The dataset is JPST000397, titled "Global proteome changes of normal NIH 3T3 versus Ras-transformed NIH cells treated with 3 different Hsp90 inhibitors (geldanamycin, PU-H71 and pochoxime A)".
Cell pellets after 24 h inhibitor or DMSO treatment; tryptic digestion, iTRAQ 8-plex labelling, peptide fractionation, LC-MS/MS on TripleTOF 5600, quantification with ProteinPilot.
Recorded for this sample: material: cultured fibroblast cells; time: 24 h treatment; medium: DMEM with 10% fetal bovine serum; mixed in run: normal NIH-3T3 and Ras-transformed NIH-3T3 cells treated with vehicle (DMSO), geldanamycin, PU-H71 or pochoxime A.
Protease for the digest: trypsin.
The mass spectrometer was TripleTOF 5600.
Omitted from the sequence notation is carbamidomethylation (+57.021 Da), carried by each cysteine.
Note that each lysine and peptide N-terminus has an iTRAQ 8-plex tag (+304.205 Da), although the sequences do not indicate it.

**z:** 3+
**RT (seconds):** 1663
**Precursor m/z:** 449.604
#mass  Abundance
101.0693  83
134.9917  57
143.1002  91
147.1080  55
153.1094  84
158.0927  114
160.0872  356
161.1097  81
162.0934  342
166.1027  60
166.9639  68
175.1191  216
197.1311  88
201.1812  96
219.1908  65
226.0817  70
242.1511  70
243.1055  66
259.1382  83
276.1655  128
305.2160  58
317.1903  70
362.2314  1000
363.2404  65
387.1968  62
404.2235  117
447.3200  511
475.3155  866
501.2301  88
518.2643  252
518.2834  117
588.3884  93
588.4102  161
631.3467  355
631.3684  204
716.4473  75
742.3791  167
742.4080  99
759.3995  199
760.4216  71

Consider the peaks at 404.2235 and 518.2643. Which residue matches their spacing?
Gap of 114.0408 observed, consistent with residue mass 114.0429 for asparagine (N).

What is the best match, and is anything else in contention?
GLLQLNQTR 99%

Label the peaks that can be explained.
175.1191 y1, 276.1655 y2, 404.2235 y3, 518.2643 y4, 631.3467 y5, 759.3995 y6, 362.2314 b1, 475.3155 b2, 716.4473 b4, 158.0927 y1-NH3, 259.1382 y2-NH3, 387.1968 y3-NH3, 501.2301 y4-NH3, 742.3791 y6-NH3, 447.3200 a2, 243.1055 int NQ, 101.0693 imm(Q)

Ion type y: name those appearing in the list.
y1, y2, y3, y4, y5 and y6.

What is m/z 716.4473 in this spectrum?
Peak at m/z 716.4473, assigned b4: the first 4 residues (GLLQ), charge 1+.

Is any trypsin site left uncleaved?
Zero.

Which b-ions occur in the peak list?
b1, b2 and b4.